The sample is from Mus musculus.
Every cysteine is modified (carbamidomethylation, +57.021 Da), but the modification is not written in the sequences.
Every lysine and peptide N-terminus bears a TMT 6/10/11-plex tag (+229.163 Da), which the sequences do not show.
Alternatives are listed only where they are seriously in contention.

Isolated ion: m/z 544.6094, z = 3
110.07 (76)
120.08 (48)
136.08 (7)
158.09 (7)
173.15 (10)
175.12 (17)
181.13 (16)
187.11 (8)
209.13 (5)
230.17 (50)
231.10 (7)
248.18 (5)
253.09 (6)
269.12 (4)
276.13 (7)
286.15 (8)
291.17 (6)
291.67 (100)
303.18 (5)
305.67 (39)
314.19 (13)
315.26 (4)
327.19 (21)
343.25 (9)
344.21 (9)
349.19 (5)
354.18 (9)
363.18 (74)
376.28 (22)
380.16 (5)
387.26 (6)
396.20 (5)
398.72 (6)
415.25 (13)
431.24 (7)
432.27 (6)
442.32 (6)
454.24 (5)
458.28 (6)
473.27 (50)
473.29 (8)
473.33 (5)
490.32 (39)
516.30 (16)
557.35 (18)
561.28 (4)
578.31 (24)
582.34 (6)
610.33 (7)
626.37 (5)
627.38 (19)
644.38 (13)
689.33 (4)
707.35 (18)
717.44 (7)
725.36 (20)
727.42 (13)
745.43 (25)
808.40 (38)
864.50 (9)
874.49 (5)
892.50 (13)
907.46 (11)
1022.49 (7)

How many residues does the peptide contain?
The peptide has 11 residues.

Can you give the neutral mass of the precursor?
The value is 1630.806 Da, the product of (m/z − 1.00728) and 3.

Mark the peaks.
m/z 175.12: y1
m/z 303.18: y2
m/z 431.24: y3
m/z 578.31: y4
m/z 707.35: y5
m/z 354.18: y5 2+
m/z 808.40: y6
m/z 907.46: y7
m/z 454.24: y7 2+
m/z 1022.49: y8
m/z 473.27: b2
m/z 610.33: b3
m/z 305.67: b3 2+
m/z 725.36: b4
m/z 363.18: b4 2+
m/z 158.09: y1-NH3
m/z 286.15: y2-NH3
m/z 561.28: y4-NH3
m/z 689.33: y5-H2O
m/z 582.34: a3
m/z 231.10: int. TE
m/z 253.09: int. HN(+0.98)
m/z 276.13: int. FQ
m/z 110.07: imm. H
m/z 120.08: imm. F
m/z 230.17: whole tag

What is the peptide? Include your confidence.
WGHN(+0.98)VTEFQQR [firm, 99%]